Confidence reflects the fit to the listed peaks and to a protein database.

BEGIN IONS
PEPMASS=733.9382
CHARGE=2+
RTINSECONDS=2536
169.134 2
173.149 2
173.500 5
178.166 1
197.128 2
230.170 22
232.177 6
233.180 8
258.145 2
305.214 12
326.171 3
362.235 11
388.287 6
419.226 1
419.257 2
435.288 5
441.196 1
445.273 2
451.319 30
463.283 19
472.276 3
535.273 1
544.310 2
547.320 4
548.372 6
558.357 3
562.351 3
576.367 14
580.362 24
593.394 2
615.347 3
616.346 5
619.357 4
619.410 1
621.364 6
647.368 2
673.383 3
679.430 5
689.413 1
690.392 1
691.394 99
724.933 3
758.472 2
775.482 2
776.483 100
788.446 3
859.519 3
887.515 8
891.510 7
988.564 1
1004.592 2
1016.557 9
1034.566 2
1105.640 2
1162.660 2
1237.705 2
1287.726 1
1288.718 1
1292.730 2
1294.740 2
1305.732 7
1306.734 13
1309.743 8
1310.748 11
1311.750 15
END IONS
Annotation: y4 at 776.483, b4 at 691.394, y1 at 451.319, y2 at 580.362, b2 at 463.283, b3 at 576.367, cleaved tag at 305.214, b1 at 362.235, b7 at 1016.557, b6 at 887.515, y5 at 891.510, a3 at 548.372, a2 at 435.288, y3 at 679.430, b5 at 788.446, b4-H2O at 673.383, a6 at 859.519, LDP internal at 326.171, y2-H2O at 562.351, parent-H2O^2+ at 724.933, b3-H2O at 558.357, y6 at 1004.592, y4-H2O at 758.472, PV internal at 197.128, y7 at 1105.640, PV-CO internal at 169.134, b2-H2O at 445.273, a7 at 988.564, DPVE internal at 441.196
Call: [TMTpro]-GTLDPVEK[TMTpro], near certain, 99%
Formula: C53[13C]14H113N11[15N]4O20
Calculated mass: 1465.8637 Da
Precursor mass error: -1.3 ppm
Bonds covered: 7 of 7
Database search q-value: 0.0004
Precursor neutral mass: 1465.862 Da

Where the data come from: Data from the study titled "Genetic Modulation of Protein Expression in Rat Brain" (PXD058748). The biological source of the sample is Rattus norvegicus. Conditions of this sample: material: whole brain. The digest was prepared with trypsin. MS instrument: Orbitrap Fusion | fragmentation: HCD.